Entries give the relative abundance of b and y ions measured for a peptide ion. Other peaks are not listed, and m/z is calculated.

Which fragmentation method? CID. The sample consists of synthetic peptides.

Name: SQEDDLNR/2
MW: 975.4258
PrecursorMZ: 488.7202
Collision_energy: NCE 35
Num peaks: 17
175.119 14 y1
216.098 38 b2
259.140 1 y4++
289.162 8 y2
316.654 2 y5++
345.140 12 b3
381.175 3 y6++
402.246 13 y3
445.204 18 y7++
460.167 11 b4
517.273 8 y4
575.194 7 b5
632.300 31 y5
688.278 3 b6
761.342 100 y6
802.321 12 b7
889.401 1 y7

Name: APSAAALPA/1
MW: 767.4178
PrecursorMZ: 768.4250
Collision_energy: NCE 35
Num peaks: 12
256.129 1 b3
300.192 1 y3
327.166 4 b4
371.229 1 y4
398.203 7 b5
442.266 1 y5
469.241 11 b6
513.303 1 y6
582.325 100 b7
600.335 1 y7
679.377 2 b8
697.388 1 y8

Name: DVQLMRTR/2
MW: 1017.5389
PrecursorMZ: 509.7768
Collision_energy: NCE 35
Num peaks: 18
175.119 3 y1
215.103 3 b2
276.167 3 y2
282.158 1 y4++
338.700 2 y5++
343.161 5 b3
372.197 1 b6++
402.729 6 y6++
432.268 1 y3
452.263 100 y7++
456.245 2 b4
563.308 3 y4
587.286 1 b5
676.392 3 y5
743.387 3 b6
804.451 1 y6
844.435 3 b7
903.519 1 y7